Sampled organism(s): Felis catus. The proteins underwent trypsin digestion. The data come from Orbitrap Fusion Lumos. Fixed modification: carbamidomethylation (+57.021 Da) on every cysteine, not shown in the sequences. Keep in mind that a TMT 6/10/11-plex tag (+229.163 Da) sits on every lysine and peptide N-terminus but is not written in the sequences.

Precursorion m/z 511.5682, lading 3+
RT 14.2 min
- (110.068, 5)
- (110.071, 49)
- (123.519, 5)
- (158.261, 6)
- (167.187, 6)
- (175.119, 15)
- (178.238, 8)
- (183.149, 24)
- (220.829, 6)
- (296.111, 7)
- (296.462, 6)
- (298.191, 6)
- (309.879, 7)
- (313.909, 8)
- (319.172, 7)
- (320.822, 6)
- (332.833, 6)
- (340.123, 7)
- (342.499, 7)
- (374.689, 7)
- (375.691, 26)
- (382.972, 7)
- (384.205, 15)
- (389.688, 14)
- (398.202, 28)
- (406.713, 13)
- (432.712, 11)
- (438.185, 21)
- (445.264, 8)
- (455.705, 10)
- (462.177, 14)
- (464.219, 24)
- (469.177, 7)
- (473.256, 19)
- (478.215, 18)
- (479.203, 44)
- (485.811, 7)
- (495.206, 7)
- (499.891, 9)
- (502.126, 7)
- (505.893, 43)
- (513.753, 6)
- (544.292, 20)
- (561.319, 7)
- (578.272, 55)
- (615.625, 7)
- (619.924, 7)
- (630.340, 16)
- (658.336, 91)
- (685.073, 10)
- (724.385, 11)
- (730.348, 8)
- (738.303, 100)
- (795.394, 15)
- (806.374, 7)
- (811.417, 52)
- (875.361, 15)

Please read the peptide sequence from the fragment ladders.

The precursor appears at m/z 511.5682 with charge 3+; its neutral mass is 1531.683 Da.

Starting from water plus a proton (19.018), the y series reads from the C-terminus:
y1 175.119: +156.101 = R
y3 319.172: +144.053 = a gap (could be G + S, in either order)
y4 479.203: +160.031 = C(+57.02)
y5 578.272: +99.069 = V
y6 738.303: +160.031 = C(+57.02)
y7 875.361: +137.058 = H
From the last y ion to the intact peptide (MH+): 657.33 = a gap (residues unknown)

From the N-terminus, the b series, with one proton (1.007) as its origin:
b2 473.256: +472.249 = a gap (could be D + Q, or E + N, or G + W, after taking off the terminal +229.16, in either order)
b3 544.292: +71.036 = A
b4 658.336: +114.044 = N
b5 795.394: +137.058 = H

These steps get as far as [472.249]ANHCVC[144.053]R, leaving the gaps open.

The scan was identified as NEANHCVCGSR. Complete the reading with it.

472.249: [+229.1629]-NE, 472.248 by calculation
144.053: GS, 144.053 by calculation
Its calculated mass is 1531.682 Da, and the precursor gives 1531.683.

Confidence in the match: 0.99
Fragment annotation: 110.071 is imm(H); 175.119 is y1; 319.172 is y3; 389.688 is b5-NH3++; 398.202 is b5++; 438.185 is y7++; 445.264 is a2; 462.177 is y4-NH3; 473.256 is b2; 478.215 is b6++; 479.203 is y4; 495.206 is y8++; 505.893 is prec-NH3+++; 544.292 is b3; 578.272 is y5; 630.340 is a4; 658.336 is b4; 738.303 is y6; 795.394 is b5; 875.361 is y7